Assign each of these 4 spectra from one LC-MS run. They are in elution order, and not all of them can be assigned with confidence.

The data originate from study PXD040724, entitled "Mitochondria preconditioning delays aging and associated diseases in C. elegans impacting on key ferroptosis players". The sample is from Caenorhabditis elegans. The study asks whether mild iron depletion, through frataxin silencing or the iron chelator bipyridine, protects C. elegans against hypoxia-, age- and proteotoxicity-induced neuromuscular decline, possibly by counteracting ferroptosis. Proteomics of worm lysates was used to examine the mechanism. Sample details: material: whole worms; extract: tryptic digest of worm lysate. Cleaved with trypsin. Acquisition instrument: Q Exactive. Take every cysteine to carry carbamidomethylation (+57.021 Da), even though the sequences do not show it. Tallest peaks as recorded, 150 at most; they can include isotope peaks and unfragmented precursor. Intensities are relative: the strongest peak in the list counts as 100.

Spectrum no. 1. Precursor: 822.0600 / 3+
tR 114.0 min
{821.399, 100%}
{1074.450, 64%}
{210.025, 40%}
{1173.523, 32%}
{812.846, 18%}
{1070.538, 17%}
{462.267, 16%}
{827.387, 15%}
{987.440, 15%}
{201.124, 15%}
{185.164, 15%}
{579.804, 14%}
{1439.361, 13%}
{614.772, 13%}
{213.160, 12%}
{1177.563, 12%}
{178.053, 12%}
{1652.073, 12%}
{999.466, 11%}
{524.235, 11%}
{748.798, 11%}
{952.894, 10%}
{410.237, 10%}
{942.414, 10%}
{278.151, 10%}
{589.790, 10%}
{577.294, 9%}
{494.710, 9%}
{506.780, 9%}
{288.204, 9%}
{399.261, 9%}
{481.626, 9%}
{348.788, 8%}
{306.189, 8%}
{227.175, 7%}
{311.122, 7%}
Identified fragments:
- 288.204: y2+ +IR
- 462.267: y4+ +SS
- 577.294: y5+ +D
- 827.387: y7+ +SY
- 1074.450: y9+ +SC
- 1173.523: y10+ +V
- 1177.563: b10+
- 524.235: b9-NH3++
Match: QVAWHPTEDLLVSCSYDSSIR at M+1 (high)
Molecular formula: C107H163N29O36S; Monoisotopic mass: 2462.1536 Da; Species: Caenorhabditis elegans

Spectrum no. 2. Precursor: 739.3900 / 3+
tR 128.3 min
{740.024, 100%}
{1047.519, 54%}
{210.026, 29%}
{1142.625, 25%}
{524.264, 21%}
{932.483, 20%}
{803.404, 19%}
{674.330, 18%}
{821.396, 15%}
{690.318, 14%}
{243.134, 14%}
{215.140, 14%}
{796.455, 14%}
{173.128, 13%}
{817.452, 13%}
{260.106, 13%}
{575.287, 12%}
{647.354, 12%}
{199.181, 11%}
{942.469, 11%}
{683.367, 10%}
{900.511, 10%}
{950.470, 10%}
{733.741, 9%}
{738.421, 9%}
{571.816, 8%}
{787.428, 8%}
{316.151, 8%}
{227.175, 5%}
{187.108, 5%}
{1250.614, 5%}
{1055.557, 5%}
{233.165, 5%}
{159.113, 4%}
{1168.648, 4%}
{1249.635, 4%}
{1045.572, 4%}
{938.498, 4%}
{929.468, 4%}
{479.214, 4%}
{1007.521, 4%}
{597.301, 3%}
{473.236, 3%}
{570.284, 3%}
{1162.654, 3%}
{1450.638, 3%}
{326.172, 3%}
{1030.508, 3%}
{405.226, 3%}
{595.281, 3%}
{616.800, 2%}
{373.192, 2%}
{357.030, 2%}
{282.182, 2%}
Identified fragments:
- 575.287: y5+
- 690.318: y6+ +D
- 803.404: y7+ +L
- 950.470: y8+ +F
- 1047.519: y9+ +P
- 524.264: y9++
- 260.106: b2+ +VC
- 373.192: b3+ +L
- 942.469: b8+
- 1055.557: b9+ +L
- 1168.648: b10+ +L
- 1030.508: y9-NH3+
- 473.236: TKNE internal
Match: VCLPTKNELLPFLDQNASR at M+1 (very high)
Molecular formula: C97H159N27O30S; Monoisotopic mass: 2214.1467 Da; Species: Caenorhabditis elegans

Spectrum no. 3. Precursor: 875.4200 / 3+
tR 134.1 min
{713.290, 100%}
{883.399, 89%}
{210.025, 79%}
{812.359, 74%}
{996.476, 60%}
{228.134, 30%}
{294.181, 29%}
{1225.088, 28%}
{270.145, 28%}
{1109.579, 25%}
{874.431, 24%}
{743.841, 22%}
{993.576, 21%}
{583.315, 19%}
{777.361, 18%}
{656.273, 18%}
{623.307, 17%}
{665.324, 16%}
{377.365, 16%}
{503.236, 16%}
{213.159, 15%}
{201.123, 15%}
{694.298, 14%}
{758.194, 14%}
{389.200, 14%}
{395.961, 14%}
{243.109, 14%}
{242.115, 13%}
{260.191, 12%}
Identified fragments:
- 294.181: y2+ +FK
- 656.273: y5+ +SCD
- 713.290: y6+ +G
- 812.359: y7+ +V
- 883.399: y8+ +A
- 996.476: y9+ +L
- 1109.579: y10+ +L
- 389.200: b4+
- 270.145: b3-H2O+
- 201.123: TV internal
- 213.159: VL internal
- 228.134: AVG internal
Match: STVTCLDWHSNNVLLAVGSCDFK at M+1 (moderate); or STVTCLDWHSNN(deam)VLLAVGSCDFK (very low); or STVTCLDWHSN(deam)NVLLAVGSCDFK (very low)
The extra dalton could be deamidation or an isotope peak.
Species: Caenorhabditis elegans

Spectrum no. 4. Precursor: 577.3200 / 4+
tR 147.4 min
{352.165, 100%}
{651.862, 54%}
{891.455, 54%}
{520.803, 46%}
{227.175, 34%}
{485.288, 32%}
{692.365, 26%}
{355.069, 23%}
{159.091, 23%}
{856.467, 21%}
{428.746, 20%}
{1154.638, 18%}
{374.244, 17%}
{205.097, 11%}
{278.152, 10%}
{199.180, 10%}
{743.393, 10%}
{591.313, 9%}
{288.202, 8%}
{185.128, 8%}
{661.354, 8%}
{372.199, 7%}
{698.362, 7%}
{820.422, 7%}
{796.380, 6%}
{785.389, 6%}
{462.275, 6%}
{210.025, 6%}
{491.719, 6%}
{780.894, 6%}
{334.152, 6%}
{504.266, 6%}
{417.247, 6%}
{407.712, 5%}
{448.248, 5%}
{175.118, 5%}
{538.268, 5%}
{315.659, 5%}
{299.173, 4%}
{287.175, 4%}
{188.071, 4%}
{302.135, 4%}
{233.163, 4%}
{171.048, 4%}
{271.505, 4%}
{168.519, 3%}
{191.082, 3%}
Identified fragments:
- 278.152: y2+ +MK
- 462.275: y4+ +AL
- 591.313: y5+ +E
- 692.365: y6+ +T
- 820.422: y7+ +Q
- 891.455: y8+ +A
- 315.659: b6++
- 743.393: b7+ +I
- 372.199: b7++
- 856.467: b8+ +L
- 428.746: b8++
- 485.288: b9++ +L
- 520.803: b10++ +A
- 1154.638: b11+ +N
- 299.173: LAN internal
- 302.135: TEA internal
Match: GGLHHQILLANFLAQTEALMK at M+1 (very high)
Molecular formula: C104H169N29O28S; Monoisotopic mass: 2304.2413 Da; Species: Caenorhabditis elegans